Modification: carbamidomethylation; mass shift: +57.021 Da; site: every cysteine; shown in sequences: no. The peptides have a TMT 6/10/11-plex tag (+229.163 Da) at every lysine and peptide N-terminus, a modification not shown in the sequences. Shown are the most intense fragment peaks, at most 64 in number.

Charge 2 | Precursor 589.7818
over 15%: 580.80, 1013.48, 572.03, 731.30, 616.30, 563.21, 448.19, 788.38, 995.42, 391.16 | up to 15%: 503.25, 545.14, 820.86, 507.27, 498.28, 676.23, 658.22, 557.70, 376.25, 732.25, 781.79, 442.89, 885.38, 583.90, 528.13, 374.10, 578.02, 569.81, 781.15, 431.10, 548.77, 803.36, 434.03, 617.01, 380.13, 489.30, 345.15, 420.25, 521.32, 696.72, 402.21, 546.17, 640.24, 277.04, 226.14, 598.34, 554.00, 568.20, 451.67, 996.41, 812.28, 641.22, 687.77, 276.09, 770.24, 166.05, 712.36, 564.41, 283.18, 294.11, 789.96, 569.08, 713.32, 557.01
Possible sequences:
1) DGTLDGPQM(ox)	99%
PTMs: oxidation on M9
Calculated monoisotopic mass: 1177.5488 Da
Error: +0.2 ppm
Explained intensity: 75%
Bonds covered: 8 of 8
Protein: Methylthioribose-1-phosphate isomerase (MRI1, Q9BV20)
Species: Homo sapiens
Order taken from the database: none
Matched peaks:
  166.05 y1 +M(ox)
  294.11 y2 +Q
  391.16 y3 +P
  448.19 y4 +G
  563.21 y5 +D
  676.23 y6 +L
  345.15 b1 +D
  402.21 b2 +G
  503.25 b3 +T
  616.30 b4 +L
  731.30 b5 +D
  788.38 b6 +G
  885.38 b7 +P
  1013.48 b8 +Q
  431.10 y4-NH3
  545.14 y5-H2O
  658.22 y6-H2O
  995.42 b8-H2O
  580.80 precursor-H2O²⁺
  564.41 y5 13C
  732.25 b5 13C

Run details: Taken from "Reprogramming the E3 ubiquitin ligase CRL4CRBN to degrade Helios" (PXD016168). Sample organism: Homo sapiens. Conditions of this sample: run type: fraction series; strain: Jurkat; material: cells; health: T-cell acute lymphoblastic leukemia cell line; time: 4 hours; tmt channels: vehicle (DMSO) x3, ALV1 1 µM, ALV2 1 µM; fraction: 2. The proteins were cleaved with trypsin. Instrument and fragmentation method: Orbitrap Fusion Lumos, CID. Fragments were measured at unit resolution, so match them within 0.5 m/z.